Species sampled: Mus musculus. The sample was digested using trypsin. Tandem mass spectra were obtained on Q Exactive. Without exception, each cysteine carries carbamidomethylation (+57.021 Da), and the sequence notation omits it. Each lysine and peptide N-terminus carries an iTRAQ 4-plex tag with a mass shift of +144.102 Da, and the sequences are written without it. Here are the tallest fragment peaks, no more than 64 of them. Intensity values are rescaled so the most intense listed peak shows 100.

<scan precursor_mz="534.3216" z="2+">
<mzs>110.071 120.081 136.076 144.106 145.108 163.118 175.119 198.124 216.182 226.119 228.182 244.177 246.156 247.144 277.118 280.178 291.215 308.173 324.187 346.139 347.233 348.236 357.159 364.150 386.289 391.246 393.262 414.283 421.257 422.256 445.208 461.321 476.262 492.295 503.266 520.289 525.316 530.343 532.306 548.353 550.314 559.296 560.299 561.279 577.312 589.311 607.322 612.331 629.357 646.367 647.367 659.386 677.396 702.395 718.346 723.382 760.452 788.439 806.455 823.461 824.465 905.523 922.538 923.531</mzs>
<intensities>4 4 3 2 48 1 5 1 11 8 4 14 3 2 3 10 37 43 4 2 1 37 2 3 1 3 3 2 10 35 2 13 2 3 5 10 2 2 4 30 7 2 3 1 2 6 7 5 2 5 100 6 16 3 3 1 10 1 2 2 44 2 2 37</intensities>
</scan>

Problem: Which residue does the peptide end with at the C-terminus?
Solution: Lysine, K.

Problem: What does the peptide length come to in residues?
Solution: Residues: 7.

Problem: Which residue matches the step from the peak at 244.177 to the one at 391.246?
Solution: The distance between the peaks is 147.069, which fits the residue mass of phenylalanine (F), 147.068.

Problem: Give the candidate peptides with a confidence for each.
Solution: VFESIGK
Reliability: very strong
Close rivals: none found

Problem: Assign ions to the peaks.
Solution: 120.081 is imm. F, 145.108 is cleaved tag, 216.182 is a1, 244.177 is b1, 291.215 is y1, 346.139 is int FES-18, 348.236 is y2, 364.150 is int FES, 391.246 is b2, 461.321 is y3, 492.295 is a3, 520.289 is b3, 525.316 is prec-18^2+, 530.343 is y4-18, 548.353 is y4, 589.311 is b4-18, 607.322 is b4, 659.386 is y5-18, 677.396 is y5, 702.395 is b5-18, 806.455 is y6-18, 824.465 is y6

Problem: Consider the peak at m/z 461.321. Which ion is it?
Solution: Assignment for m/z 461.321: y3, i.e. the last 3 residues (IGK), charge 1+.

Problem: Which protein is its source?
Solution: Prohibitin 1 (Phb1, P67778), residues 5 to 11 (shared; other genes: 1).

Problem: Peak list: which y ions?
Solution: y1, y2, y3, y4, y5 and y6.

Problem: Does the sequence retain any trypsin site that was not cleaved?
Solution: None.